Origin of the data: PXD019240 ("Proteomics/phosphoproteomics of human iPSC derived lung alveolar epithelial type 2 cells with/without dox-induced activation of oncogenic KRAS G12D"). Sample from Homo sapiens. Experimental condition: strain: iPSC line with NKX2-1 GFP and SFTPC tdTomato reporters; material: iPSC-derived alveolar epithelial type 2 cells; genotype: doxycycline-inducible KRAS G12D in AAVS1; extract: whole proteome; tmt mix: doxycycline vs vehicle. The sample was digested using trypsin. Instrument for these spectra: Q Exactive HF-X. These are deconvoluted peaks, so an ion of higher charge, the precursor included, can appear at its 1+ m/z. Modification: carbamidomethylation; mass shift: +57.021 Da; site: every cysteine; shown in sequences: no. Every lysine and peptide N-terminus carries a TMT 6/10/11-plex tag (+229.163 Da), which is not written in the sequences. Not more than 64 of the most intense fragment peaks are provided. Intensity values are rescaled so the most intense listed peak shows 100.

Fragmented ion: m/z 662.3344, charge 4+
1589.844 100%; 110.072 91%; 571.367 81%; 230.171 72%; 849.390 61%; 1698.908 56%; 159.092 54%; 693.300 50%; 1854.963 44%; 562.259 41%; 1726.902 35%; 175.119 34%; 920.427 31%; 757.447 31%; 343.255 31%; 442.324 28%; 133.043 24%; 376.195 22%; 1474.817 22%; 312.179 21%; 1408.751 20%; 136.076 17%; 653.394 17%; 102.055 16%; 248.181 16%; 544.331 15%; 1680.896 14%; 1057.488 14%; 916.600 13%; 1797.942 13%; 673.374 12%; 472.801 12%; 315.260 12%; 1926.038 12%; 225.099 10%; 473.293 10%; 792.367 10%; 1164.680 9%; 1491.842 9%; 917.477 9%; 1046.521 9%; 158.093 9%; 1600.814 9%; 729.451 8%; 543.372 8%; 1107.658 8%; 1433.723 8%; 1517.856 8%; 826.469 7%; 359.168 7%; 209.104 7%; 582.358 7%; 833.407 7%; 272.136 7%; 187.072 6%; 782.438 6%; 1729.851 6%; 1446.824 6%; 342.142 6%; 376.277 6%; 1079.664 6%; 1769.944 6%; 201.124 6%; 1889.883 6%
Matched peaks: 175.119 y1, 376.195 y3, 562.259 y5, 693.300 y6, 792.367 y7, 849.390 y8, 920.427 y9, 1057.488 y10, 1600.814 y13, 1729.851 y14, 1889.883 y15, 343.255 b1, 442.324 b2, 571.367 b3, 757.447 b4, 917.477 b5, 1046.521 b6, 1474.817 b8, 1589.844 b9, 1726.902 b10, 1797.942 b11, 1854.963 b12, 158.093 y1-NH3, 272.136 y2-NH3, 359.168 y3-NH3, 315.260 a1, 543.372 a3, 729.451 a4, 1446.824 a8, 1698.908 a10, 1769.944 a11, 187.072 int. GE, 209.104 int. HA, 473.293 int. KD, 544.331 int. AKD, 673.374 int. EAKD, 102.055 Imm-E, 110.072 Imm-H, 133.043 Imm-C(cam), 159.092 Imm-W, 230.171 cleaved tag
Possible peptides:
  LVEWCEAKDHAGVMGESNR (confident)
Modified residues: only the fixed ones
Intensity explained: 82%
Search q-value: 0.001
Precursor neutral mass: 2645.308 Da
Stretches of unproven order: A7-K8, G15-E16, S17-N18